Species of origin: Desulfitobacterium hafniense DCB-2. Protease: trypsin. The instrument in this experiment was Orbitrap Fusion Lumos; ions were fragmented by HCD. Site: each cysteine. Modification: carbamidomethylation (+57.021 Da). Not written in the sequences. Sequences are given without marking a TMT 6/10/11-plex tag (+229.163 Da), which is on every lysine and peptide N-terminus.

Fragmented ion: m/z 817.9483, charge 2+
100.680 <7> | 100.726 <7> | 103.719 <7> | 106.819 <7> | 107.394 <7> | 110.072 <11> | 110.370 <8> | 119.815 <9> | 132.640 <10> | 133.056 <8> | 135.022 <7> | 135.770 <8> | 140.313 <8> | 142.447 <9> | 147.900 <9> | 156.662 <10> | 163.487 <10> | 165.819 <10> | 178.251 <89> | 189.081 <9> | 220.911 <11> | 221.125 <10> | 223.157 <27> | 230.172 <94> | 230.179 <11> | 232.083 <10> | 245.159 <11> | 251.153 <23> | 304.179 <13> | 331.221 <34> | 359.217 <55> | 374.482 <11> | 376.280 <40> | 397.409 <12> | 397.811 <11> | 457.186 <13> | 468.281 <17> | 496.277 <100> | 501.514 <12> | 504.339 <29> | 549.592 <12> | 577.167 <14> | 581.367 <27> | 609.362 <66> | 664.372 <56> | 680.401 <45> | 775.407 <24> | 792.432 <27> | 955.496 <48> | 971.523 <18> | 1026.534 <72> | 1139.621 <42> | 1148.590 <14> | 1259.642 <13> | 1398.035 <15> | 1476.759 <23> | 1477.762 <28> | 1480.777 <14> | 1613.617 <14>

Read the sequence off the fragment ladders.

Precursor neutral mass is 1633.882 Da (m/z 817.9483, charge state 2+).

y ions read from the C-terminal end; the starting point is water plus a proton (19.018):
y1 376.280: +357.262 = K(+229.16)
y2 504.339: +128.059 = Q
y3 664.372: +160.033 = C(+57.02)
y4 792.432: +128.060 = Q
y5 955.496: +163.064 = Y
y6 1026.534: +71.038 = A
y7 1139.621: +113.087 = L/I
Taking the last y ion from MH+ leaves 495.27 = a mass that would fit E + H, after taking off the terminal +229.16

The b ladder begins at 1.007 (a proton) and is read from the N-terminus:
b1 359.217: +358.210 = E with the terminal +229.16
b2 496.277: +137.060 = H
b3 609.362: +113.085 = L/I
b4 680.401: +71.039 = A
b6 971.523: +291.122 = a mass that would fit Q + Y
MH+ - H2O - last b ion: 645.36 = a stretch of undetermined residues

The peptide in the match is EHLAYQCQK, at 1633.865 Da by calculation. These steps cannot tell L from I.

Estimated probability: 0.99
Peak labels: 496.277 -> b_2+, 230.172 -> cleaved tag, 1026.534 -> y_6+, 609.362 -> b_3+, 664.372 -> y_3+, 359.217 -> b_1+, 955.496 -> y_5+, 680.401 -> b_4+, 1139.621 -> y_7+, 376.280 -> y_1+, 331.221 -> a_1+, 504.339 -> y_2+, 581.367 -> a_3+, 223.157 -> int HL-CO, 792.432 -> y_4+, 775.407 -> y_4-NH3+, 251.153 -> int HL, 971.523 -> b_6+, 468.281 -> a_2+, 110.072 -> imm H